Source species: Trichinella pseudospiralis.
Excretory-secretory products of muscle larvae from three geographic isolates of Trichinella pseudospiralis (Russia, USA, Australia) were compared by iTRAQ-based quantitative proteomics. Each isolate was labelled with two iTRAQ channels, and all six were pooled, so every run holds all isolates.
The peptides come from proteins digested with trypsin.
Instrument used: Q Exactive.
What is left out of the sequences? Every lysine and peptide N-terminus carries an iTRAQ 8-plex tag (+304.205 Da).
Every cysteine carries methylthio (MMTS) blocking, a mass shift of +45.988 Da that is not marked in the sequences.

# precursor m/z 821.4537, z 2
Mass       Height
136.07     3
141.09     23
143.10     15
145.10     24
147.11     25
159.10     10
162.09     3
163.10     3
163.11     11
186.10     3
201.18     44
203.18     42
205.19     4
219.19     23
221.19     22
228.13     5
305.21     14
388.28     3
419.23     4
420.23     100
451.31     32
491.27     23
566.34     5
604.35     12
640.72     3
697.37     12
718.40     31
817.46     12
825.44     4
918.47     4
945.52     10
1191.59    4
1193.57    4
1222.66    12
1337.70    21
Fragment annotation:
  305.21 cleaved tag
  420.23 b(1)
  451.31 y(1)
  491.27 b(2)
  566.34 y(2)
  604.35 b(3)
  697.37 y(3)
  718.40 b(4)
  817.46 b(5)
  825.44 y(4)
  945.52 b(6)
  1191.59 b(8)
  1222.66 y(8)
Suggested sequence: DALNVQMDK
Estimated probability: 0.99
Modifications: only the fixed ones; Theoretical neutral mass: 1640.9017 Da; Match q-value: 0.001; Precursor neutral mass: 1640.893 Da; Order not shown by the fragments: none